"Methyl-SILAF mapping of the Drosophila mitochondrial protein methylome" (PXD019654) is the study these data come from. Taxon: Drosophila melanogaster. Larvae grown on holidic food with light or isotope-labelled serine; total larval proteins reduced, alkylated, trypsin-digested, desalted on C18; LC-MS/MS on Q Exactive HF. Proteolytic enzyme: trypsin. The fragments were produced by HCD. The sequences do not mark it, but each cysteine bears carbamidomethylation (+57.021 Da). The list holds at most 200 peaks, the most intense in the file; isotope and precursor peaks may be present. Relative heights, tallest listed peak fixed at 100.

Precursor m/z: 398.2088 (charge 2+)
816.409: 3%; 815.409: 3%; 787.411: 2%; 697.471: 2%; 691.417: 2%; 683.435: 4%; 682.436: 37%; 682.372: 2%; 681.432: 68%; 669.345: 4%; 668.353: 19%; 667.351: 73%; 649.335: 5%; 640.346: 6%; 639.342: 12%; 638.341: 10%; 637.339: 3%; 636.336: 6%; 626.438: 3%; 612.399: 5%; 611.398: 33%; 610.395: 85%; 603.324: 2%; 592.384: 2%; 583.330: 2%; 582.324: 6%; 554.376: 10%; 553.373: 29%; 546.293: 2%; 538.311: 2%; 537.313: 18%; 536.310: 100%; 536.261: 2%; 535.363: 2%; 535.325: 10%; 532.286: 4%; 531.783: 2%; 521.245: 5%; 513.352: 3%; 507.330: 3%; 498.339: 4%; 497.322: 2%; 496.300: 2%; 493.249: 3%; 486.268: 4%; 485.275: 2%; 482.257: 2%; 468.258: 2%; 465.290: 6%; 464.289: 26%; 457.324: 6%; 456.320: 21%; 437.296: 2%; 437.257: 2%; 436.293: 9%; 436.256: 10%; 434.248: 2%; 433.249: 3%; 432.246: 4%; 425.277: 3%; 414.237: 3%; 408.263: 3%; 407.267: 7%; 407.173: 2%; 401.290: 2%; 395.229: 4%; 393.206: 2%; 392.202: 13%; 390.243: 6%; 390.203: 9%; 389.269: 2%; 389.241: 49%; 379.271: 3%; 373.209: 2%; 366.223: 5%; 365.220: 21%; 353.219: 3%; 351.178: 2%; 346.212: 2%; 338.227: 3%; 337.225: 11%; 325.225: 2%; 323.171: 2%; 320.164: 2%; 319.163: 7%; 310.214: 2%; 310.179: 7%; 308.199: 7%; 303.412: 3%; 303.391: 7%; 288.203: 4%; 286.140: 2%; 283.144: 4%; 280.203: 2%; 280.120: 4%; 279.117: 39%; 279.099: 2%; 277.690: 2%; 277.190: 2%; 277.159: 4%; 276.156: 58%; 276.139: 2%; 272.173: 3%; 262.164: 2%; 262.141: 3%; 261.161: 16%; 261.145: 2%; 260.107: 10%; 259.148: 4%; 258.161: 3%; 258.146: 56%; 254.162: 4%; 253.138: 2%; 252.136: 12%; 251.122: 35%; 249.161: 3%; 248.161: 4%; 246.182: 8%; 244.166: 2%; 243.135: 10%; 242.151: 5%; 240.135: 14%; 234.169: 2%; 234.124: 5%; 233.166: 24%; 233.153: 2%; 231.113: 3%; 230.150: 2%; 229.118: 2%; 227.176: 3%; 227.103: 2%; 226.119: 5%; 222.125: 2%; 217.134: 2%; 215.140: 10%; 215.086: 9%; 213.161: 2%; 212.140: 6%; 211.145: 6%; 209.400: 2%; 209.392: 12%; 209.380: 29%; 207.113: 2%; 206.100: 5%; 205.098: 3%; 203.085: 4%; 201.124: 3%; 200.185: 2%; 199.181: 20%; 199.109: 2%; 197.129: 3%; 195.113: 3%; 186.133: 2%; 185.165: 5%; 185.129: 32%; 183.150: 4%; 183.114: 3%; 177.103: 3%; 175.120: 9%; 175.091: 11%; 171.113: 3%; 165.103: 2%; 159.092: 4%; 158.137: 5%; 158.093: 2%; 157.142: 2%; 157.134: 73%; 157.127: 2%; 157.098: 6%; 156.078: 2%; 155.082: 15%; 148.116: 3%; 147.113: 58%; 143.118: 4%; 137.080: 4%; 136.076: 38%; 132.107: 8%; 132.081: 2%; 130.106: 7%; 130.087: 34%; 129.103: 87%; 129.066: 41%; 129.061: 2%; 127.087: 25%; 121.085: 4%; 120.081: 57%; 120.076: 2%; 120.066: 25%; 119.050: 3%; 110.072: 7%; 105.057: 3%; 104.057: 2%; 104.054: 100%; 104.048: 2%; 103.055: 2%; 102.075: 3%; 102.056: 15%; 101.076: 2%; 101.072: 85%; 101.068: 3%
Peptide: GAMFIEK
Match confidence: 95%
Elemental formula: C36H58N8O10S; Calculated mass: 794.3997 Da; Error: +4.3 ppm; Precursor neutral mass: 794.403 Da; Termini: one end was not made by the enzyme
Fragment annotation: {"147.113": "y1", "276.156": "y2", "389.241": "y3", "536.310": "y4", "667.351": "y5", "129.066": "b2", "260.107": "b3", "407.173": "b4", "129.103": "y1-H2O", "130.087": "y1-NH3", "258.146": "y2-H2O", "649.335": "y5-H2O", "101.072": "a2", "390.203": "int(FIE)", "392.202": "int(MFI)", "521.245": "int(MFIE)", "102.056": "E immonium", "104.054": "M immonium", "120.081": "F immonium", "102.075": "a2 isotope", "105.057": "M immonium isotope", "121.085": "F immonium isotope", "130.106": "y1-H2O isotope", "148.116": "y1 isotope", "259.148": "y2-H2O isotope", "277.159": "y2 isotope", "390.243": "y3 isotope", "393.206": "int(MFI) isotope", "537.313": "y4 isotope", "538.311": "y4 2nd isotope", "668.353": "y5 isotope"}